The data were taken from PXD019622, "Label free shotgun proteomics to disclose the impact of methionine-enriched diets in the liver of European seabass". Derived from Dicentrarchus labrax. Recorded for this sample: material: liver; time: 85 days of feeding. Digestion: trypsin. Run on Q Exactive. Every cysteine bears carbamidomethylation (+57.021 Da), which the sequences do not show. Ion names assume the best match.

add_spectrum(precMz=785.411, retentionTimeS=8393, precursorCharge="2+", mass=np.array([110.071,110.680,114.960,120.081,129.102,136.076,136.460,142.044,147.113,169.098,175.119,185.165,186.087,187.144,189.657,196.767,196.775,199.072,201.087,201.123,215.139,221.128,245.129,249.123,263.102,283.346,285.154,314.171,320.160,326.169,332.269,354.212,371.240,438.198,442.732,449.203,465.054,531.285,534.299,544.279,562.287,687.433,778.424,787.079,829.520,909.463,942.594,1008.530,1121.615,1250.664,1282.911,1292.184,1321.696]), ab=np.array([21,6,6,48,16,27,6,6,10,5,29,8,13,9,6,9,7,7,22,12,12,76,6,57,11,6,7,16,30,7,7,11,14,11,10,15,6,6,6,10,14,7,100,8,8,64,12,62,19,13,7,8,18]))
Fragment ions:
y1 +R: 175.12
y3 +PV: 371.24
y4 +Y: 534.30
y6 +PF: 778.42
y7 +M: 909.46
y8 +V: 1008.53
y9 +I: 1121.62
y10 +E: 1250.66
y11 +A: 1321.70
b2 +TF: 249.12
b3 +A: 320.16
b4 +E: 449.20
b5 +I: 562.29
y3-NH3: 354.21
b5-H2O: 544.28
a2: 221.13
int(AE): 201.09
int(PF): 245.13
int(AEI): 314.17
imm. F: 120.08
imm. Y: 136.08
Proposed sequence: TFAEIVMPFYPVR
Confidence: very high
Modifications: none | Calculated mass: 1568.8061 Da | Explained intensity: 70% | Bond coverage: 9 of 12 | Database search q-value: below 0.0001 | Species: Dicentrarchus labrax | Observed mass: 1568.807 Da | Residues whose order the peaks leave open: T1-F2, P8-F9, P11-V12